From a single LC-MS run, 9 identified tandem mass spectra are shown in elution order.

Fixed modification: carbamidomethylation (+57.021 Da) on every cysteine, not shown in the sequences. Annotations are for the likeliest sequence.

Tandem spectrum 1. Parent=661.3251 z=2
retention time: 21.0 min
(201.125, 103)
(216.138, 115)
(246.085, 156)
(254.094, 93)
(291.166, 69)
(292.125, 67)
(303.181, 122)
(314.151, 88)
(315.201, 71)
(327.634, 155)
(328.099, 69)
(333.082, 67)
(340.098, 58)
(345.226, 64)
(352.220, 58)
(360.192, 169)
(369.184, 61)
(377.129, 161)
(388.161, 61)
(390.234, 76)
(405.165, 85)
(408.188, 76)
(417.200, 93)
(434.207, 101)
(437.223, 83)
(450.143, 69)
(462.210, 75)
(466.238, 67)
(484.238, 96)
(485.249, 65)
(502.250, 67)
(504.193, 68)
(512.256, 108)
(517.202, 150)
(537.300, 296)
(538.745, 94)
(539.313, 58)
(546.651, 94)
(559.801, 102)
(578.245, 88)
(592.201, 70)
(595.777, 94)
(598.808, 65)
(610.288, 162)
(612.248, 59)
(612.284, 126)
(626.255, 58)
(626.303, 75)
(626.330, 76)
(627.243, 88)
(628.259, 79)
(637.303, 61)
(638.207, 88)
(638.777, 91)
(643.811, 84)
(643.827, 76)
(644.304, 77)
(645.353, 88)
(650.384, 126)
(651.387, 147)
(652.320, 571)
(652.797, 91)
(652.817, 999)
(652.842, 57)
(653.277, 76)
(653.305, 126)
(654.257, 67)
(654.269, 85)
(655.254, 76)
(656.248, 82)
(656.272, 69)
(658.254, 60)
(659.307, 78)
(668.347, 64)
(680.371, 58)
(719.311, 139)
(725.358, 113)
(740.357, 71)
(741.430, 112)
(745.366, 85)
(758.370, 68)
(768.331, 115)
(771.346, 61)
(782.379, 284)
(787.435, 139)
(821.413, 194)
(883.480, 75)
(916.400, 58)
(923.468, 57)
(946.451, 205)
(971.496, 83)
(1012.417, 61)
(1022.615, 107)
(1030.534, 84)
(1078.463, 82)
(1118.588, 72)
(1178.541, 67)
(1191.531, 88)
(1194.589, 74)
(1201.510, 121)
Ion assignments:
291.166 → y3 +GSK
390.234 → y4 +V
537.300 → y5 +F
650.384 → y6 +I
787.435 → y7 +H
1030.534 → y9 +EN
292.125 → b2 +QY
216.138 → y2-H2O
883.480 → y8-H2O
517.202 → b4-H2O
654.257 → b5-H2O
655.254 → b5-NH3
327.634 → b5-H2O^2
768.331 → b6-NH3
652.320 → precursor-H2O^2
652.817 → precursor-NH3^2
512.256 → int. NHIF
Shortlist:
#1 QYENHIFVGSK (prob. 0.99)
Bonds covered: 6 of 10 | Neutral mass: 1320.636 Da | Residues the ladder does not order: Q1-Y2, E3-N4, G9-K11

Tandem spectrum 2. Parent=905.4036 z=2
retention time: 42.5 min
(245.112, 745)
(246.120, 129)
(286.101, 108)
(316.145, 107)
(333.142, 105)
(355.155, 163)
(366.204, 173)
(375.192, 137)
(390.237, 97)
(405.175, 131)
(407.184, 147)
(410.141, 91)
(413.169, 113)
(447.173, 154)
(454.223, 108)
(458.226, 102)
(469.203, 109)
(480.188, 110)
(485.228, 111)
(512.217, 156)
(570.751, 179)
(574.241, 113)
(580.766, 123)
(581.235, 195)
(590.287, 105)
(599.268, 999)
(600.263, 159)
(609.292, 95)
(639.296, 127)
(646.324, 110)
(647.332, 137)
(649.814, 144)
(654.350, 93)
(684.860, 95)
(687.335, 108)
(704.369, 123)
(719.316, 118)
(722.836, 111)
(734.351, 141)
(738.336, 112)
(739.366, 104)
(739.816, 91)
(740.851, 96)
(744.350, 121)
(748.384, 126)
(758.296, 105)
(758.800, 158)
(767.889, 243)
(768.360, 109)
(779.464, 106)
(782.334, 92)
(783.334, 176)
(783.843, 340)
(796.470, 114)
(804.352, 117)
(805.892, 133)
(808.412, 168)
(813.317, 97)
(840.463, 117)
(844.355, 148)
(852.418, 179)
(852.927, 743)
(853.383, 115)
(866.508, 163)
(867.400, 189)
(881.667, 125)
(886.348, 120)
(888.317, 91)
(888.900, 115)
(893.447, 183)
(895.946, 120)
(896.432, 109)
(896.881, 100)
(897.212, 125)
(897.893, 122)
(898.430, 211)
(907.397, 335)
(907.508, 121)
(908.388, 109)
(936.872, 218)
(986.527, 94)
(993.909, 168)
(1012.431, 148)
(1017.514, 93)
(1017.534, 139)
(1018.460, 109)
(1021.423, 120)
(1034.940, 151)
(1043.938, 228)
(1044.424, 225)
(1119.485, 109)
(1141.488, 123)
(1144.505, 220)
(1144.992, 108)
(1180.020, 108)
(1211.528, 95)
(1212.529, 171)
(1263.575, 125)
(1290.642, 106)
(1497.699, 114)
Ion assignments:
245.112 → y2 +PE
316.145 → y3 +A
599.268 → y6 +PAD
1012.431 → b8
570.751 → b9^2 +Q
1211.528 → b10 +A
783.334 → b14^2
413.169 → y4-H2O
896.881 → precursor-NH3^2
Shortlist:
#1 KGCYWAM[Oxidation]VQAPADAPE (prob. 0.90)
Bonds covered: 5 of 15 | Neutral mass: 1808.793 Da | Residues the ladder does not order: K1-V8, P11-D13, P15-E16

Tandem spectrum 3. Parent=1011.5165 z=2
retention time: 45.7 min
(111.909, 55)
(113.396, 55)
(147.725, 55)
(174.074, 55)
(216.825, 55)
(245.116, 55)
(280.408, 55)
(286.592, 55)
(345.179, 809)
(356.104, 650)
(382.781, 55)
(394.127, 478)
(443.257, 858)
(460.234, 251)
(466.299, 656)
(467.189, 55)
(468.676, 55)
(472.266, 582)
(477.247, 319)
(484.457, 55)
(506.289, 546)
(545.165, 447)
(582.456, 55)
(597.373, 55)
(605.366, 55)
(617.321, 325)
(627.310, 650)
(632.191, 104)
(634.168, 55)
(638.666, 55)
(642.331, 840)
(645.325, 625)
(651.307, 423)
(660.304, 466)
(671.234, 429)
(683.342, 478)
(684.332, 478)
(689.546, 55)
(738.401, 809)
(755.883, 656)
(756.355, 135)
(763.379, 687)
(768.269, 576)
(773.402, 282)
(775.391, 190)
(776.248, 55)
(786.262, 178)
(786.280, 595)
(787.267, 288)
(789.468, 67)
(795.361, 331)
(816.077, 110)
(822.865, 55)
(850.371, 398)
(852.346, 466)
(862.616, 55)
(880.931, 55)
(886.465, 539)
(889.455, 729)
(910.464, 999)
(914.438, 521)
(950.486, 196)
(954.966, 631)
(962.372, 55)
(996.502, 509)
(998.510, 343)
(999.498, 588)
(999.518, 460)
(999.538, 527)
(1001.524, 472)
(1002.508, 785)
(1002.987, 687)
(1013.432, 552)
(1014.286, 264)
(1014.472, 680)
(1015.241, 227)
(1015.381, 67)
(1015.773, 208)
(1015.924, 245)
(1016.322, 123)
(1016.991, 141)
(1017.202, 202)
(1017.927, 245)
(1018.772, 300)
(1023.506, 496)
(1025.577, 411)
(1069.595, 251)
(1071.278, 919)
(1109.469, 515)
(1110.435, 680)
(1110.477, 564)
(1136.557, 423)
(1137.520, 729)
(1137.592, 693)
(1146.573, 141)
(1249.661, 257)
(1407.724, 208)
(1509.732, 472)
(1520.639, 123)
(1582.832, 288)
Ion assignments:
443.257 → y5
617.321 → y7 +SS
999.518 → y11
1136.557 → y12 +H
1249.661 → y13 +L
954.966 → y19^2
645.325 → b6
886.465 → b8 +QL
1023.506 → b9 +H
627.310 → b6-H2O
756.355 → b7-NH3
1002.508 → precursor-H2O^2
1002.987 → precursor-NH3^2
Shortlist:
#1 LGELTMQLHPVADSSPAGAK (prob. 0.90)
Bonds covered: 7 of 19 | Neutral mass: 2021.018 Da | Residues the ladder does not order: G2-M6, P10-D13, P16-K20

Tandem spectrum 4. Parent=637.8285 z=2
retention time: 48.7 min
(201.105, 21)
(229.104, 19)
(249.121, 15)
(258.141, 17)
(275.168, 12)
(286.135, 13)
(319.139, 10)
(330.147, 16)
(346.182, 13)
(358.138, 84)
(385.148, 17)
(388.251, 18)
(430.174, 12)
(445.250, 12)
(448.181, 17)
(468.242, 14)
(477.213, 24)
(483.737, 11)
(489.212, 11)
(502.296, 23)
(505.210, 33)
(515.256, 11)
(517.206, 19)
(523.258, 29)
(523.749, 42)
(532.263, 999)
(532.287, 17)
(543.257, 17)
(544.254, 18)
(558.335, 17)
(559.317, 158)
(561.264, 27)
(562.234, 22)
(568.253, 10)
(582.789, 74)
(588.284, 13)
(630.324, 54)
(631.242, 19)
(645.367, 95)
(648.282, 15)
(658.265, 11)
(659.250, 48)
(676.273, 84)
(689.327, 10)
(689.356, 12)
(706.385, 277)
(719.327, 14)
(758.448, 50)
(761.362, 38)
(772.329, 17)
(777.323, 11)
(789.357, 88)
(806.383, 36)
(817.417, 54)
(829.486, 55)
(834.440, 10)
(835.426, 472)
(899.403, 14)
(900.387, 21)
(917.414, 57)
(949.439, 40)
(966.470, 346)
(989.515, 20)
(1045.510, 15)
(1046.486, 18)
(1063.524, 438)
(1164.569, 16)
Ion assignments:
346.182 → y3 +GNR
445.250 → y4 +V
558.335 → y5 +L
645.367 → y6 +S
758.448 → y7 +I
829.486 → y8 +A
989.515 → y9 +C
286.135 → b3 +GDL
517.206 → b5 +CA
258.141 → a3
489.212 → a5
Shortlist:
#1 GDLCAISLVGNR (prob. 0.90)
Bonds covered: 7 of 11 | Neutral mass: 1273.642 Da | Residues the ladder does not order: G1-L3, G10-R12

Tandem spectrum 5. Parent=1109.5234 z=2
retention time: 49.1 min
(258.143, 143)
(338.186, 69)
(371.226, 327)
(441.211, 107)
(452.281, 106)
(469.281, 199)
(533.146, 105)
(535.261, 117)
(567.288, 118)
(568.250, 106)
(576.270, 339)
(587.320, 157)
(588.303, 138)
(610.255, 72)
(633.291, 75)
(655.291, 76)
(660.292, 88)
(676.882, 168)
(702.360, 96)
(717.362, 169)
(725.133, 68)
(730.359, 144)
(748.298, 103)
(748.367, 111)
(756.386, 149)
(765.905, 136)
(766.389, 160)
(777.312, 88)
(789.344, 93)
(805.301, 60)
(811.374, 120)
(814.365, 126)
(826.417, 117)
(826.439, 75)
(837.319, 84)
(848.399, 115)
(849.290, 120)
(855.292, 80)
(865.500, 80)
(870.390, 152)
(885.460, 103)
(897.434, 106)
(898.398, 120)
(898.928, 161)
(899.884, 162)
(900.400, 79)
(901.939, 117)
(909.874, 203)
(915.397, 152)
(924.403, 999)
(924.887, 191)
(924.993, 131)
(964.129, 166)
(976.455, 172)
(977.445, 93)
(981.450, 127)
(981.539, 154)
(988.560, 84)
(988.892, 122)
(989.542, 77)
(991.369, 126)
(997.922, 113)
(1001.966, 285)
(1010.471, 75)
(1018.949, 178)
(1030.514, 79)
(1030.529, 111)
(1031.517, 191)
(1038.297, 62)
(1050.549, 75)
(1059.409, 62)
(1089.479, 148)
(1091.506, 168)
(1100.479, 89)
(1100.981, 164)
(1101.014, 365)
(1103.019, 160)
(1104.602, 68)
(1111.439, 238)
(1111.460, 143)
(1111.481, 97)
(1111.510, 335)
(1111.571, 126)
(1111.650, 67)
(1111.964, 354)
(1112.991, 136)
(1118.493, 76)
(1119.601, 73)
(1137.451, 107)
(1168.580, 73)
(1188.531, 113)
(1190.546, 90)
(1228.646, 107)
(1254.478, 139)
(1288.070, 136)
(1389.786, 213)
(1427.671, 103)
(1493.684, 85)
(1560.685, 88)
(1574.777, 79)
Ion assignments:
576.270 → y5
848.399 → y8 +GNT
976.455 → y9 +Q
1188.531 → y11 +PD
1493.684 → y14 +TGF
811.374 → y16^2 +GA
924.403 → y18^2 +PE
258.143 → b3 +GSL
371.226 → b4 +I
826.439 → b9
1030.514 → b11 +GF
1427.671 → b15
660.292 → y6-NH3
915.397 → y18-H2O^2
1101.014 → precursor-NH3^2
Shortlist:
#1 GSLIPEGATGFPDQGNTGENTR (prob. 0.90)
Bonds covered: 10 of 21 | Neutral mass: 2217.032 Da | Residues the ladder does not order: G1-L3, P5-E6, G7-A8, G10-F11, P12-D13, N16-T17, G18-R22

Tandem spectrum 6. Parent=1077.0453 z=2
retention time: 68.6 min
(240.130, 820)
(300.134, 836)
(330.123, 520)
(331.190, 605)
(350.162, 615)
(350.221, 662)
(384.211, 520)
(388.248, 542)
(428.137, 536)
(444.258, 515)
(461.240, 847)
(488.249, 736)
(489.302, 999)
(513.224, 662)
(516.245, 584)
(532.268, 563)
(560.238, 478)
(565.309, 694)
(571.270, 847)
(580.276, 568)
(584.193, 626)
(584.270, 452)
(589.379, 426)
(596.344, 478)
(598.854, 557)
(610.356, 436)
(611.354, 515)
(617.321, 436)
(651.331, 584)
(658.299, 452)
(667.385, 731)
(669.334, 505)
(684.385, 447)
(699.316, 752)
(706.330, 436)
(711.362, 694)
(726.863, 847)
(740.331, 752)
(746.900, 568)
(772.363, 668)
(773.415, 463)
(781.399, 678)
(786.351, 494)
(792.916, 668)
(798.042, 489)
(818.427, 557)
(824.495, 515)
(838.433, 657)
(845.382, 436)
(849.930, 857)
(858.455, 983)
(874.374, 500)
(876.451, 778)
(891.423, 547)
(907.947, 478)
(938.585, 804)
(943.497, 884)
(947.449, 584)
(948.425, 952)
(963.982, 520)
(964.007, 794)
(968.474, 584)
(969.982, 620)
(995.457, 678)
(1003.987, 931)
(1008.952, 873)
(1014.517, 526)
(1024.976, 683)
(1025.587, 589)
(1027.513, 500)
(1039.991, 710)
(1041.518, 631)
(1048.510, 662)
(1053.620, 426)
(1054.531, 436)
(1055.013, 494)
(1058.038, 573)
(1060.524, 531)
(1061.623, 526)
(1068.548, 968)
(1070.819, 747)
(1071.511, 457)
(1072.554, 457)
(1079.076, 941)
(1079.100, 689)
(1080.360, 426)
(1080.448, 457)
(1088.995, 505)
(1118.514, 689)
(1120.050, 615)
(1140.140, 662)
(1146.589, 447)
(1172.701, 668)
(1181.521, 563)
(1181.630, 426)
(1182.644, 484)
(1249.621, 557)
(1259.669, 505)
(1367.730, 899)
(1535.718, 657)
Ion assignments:
388.248 → y4
489.302 → y5 +T
824.495 → y8 +HVV
1181.630 → y11 +EDI
1367.730 → y12 +W
571.270 → b5
658.299 → b6 +S
786.351 → b7 +Q
947.449 → b17^2
1003.987 → b18^2 +L
995.457 → b18-NH3^2
1068.548 → precursor-NH3^2
Shortlist:
#1 LNLDDSQWEDIHVVTGALK (prob. 0.90)
Bonds covered: 9 of 18 | Neutral mass: 2152.076 Da | Residues the ladder does not order: L1-D5, E9-I11, H12-V14, G16-A17

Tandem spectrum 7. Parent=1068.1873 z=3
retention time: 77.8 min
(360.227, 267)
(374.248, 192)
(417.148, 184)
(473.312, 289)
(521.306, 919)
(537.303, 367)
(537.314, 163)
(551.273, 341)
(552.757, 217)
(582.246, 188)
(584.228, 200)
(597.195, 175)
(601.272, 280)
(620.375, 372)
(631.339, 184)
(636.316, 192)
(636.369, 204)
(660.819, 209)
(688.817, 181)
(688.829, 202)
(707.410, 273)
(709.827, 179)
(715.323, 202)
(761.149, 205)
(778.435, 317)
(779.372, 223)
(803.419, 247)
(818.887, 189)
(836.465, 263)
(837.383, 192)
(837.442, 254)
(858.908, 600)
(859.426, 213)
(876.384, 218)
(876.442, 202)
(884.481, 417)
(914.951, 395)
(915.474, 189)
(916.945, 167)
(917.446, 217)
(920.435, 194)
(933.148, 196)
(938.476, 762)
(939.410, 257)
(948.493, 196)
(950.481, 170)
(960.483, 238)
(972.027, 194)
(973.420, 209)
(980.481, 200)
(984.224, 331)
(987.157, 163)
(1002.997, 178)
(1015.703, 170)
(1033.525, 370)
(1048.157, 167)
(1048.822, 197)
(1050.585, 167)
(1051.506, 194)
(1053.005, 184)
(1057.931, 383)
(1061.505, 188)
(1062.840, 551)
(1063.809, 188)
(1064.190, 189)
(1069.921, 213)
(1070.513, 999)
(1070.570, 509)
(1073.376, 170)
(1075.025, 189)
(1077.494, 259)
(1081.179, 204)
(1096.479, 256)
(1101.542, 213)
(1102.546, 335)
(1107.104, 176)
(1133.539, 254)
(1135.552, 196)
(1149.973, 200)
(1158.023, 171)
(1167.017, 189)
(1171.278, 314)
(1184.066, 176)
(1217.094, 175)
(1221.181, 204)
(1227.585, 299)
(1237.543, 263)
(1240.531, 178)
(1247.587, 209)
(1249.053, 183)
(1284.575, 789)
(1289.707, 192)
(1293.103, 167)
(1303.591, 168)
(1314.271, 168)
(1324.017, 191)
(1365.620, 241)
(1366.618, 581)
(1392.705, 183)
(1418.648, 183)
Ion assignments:
521.306 → y5
620.375 → y6 +V
938.476 → y9 +CSA
1101.542 → y10 +Y
551.273 → y10^2
1077.494 → y20^2
1365.620 → y25^2
360.227 → b3 +VFI
473.312 → b4 +L
636.369 → b5 +Y
707.410 → b6 +A
914.951 → b16^2
1051.506 → b19^2 +SDA
537.303 → int. FILY
Shortlist:
#1 VFILYAENVHTPDTDISDAYCSAVFAGVK (prob. 0.90)
Bonds covered: 10 of 28 | Neutral mass: 3201.540 Da | Residues the ladder does not order: V1-I3, E7-V9, H10-I16, S17-A19, C21-A23, F25-K29

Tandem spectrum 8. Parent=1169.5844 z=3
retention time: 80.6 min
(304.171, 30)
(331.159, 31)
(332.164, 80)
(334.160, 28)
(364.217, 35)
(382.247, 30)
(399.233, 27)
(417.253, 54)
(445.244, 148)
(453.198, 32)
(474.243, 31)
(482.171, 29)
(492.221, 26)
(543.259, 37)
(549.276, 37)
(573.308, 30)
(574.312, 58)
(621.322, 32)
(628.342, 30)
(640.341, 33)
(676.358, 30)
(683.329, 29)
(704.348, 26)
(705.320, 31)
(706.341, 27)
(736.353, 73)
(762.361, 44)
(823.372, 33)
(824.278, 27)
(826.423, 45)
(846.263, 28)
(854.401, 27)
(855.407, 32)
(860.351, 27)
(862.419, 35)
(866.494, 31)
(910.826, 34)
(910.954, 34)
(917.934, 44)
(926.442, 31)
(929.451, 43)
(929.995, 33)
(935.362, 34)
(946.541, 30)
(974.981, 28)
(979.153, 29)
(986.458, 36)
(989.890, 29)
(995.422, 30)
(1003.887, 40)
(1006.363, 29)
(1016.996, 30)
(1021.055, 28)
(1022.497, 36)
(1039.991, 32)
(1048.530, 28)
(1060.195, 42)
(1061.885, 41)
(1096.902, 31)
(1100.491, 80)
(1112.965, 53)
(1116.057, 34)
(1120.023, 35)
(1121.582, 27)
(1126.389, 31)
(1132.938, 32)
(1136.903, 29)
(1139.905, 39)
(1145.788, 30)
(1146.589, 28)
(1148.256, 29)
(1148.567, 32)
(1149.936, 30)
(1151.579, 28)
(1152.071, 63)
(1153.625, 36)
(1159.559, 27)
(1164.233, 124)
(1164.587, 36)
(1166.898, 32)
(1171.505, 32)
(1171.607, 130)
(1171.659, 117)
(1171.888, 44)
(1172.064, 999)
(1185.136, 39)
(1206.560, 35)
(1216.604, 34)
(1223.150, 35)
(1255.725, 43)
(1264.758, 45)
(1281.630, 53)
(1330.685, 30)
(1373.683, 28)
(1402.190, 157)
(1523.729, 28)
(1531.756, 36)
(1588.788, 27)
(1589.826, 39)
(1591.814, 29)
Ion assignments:
676.358 → y5
862.419 → y7 +GE
1591.814 → y13
1116.057 → y19^2
1151.579 → y20^2 +A
1373.683 → y24^2
1402.190 → y25^2 +G
1531.756 → y27^2 +QM
332.164 → b3 +M[Oxidation]AL
445.244 → b4 +I
573.308 → b5 +Q
704.348 → b6 +M
929.451 → b9-H2O
304.171 → a3
417.253 → a4
1152.071 → y20^2 M+1
Shortlist:
#1 M[Oxidation]ALIQMGSVEEAVQALIDLHNHDLGENHHLR (prob. 0.90)
Bonds covered: 10 of 30 | Neutral mass: 3505.731 Da | Residues the ladder does not order: M1-L3, S8-E11, V13-D18, L19-L24, G25-E26, N27-R31

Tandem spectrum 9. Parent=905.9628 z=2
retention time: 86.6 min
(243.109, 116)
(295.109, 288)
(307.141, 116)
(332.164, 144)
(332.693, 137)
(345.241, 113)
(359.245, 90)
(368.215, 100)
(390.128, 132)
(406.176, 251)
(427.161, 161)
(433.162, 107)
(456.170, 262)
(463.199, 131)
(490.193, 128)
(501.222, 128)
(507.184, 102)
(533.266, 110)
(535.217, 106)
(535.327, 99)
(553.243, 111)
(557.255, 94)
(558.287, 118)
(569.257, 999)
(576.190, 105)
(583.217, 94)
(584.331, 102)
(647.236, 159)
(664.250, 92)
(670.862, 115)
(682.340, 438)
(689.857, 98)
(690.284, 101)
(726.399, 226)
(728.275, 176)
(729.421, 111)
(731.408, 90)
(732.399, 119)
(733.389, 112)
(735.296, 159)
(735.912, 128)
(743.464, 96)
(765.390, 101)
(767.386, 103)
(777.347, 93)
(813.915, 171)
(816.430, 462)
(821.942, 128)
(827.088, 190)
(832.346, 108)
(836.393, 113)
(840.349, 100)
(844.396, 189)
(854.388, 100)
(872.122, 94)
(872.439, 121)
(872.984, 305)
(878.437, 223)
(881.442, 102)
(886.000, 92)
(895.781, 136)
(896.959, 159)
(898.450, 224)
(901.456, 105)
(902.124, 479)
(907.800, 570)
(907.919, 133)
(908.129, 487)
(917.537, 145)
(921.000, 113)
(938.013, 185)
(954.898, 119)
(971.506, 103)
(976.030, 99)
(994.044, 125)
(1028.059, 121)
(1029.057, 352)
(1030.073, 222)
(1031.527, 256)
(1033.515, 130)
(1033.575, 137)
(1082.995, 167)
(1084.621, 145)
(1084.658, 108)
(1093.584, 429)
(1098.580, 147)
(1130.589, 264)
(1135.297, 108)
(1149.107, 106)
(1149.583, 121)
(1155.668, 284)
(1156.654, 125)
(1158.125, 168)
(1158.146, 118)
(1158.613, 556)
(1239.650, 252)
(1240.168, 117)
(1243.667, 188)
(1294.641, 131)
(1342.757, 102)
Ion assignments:
359.245 → y3 +LAR
729.421 → y6 +EQL
1084.621 → y9 +IEI
1155.668 → y10 +A
295.109 → b2 +M[Oxidation]F
840.349 → b7
507.184 → b4-H2O
896.959 → precursor-H2O^2
Shortlist:
#1 M[Oxidation]FETMAIEIEQLLAR (prob. 0.85)
#2 MFETM[Oxidation]AIEIEQLLAR (prob. 0.05)
Localization is not certain.
Bonds covered: 6 of 14 | Neutral mass: 1809.911 Da | Residues the ladder does not order: M1-F2, E3-M5, E8-I9, E10-L12, L13-R15

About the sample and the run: The biological source of the sample is Homo sapiens. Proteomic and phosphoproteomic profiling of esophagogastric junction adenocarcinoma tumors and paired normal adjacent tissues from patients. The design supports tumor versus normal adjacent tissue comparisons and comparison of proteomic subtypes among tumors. The digesting enzyme was trypsin. Data acquired on autoflex.